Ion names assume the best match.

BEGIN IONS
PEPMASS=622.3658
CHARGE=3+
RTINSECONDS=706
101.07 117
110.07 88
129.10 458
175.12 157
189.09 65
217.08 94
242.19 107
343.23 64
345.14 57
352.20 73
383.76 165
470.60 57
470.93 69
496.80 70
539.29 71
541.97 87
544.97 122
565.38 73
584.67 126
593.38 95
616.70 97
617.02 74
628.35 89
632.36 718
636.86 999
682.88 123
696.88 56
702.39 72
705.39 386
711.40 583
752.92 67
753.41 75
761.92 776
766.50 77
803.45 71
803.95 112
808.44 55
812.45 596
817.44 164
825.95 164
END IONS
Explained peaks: 175.12 [y1], 636.86 [y11++], 705.39 [y12++], 761.92 [y13++], 812.45 [y14++], 541.97 [y14+++], 584.67 [y15+++], 242.19 [b2], 343.23 [b3], 593.38 [b5], 628.35 [y11-NH3++], 696.88 [y12-NH3++], 753.41 [y13-NH3++], 803.95 [y14-NH3++], 565.38 [a5], 352.20 [int(TLH)], 110.07 [imm(H)]
Possible sequences:
1) LKTLHPMVHGGLLHRR, probability 0.90
Modified residues: none
Formula: C83H141N29O18S
Mass error: +1.4 ppm
Share of listed intensity explained: 52%
Backbone bonds with an ion: 6 of 15
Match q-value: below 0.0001
Stretches of unproven order: P6-R15

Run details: Taxonomy: Akkermansia muciniphila ATCC BAA-835. The sample: strain: MucT (ATCC BAA-835); material: cells; medium: basal medium; treatment: vehicle control; time: 21 h. The digest was prepared with trypsin. Instrument used: Orbitrap Exploris 480. Fragmentation used: HCD.